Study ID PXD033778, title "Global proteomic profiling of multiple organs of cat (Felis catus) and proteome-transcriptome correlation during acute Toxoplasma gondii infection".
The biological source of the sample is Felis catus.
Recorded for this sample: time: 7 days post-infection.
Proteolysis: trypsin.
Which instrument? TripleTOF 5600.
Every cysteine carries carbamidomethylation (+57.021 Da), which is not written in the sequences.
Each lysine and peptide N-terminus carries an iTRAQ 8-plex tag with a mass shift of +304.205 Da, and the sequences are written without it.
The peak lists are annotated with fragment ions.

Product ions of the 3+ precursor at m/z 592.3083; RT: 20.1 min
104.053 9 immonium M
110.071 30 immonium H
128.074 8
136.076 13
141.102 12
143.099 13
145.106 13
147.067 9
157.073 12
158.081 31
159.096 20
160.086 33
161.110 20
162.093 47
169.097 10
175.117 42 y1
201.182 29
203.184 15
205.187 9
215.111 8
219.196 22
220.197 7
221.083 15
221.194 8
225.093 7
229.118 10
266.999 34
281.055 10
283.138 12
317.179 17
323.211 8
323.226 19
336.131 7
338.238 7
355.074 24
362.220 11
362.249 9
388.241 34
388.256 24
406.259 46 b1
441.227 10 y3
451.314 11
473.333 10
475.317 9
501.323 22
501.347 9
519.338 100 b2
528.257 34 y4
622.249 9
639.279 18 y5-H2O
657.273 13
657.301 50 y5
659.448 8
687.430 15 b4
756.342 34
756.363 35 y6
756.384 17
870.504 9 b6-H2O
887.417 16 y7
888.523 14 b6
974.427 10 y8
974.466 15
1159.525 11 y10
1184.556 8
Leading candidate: TLPANSMVESHER
P(correct): 0.99
Modifications: only the fixed ones | Elemental formula: C67[13C]7H123N22[15N]O25S | Monoisotopic mass: 1773.8986 Da | Protein match: Calcium-transporting ATPase (ATP2B4, A0ABI7YRU4) | Protein positions: 8-20 | Observed mass: 1773.903 Da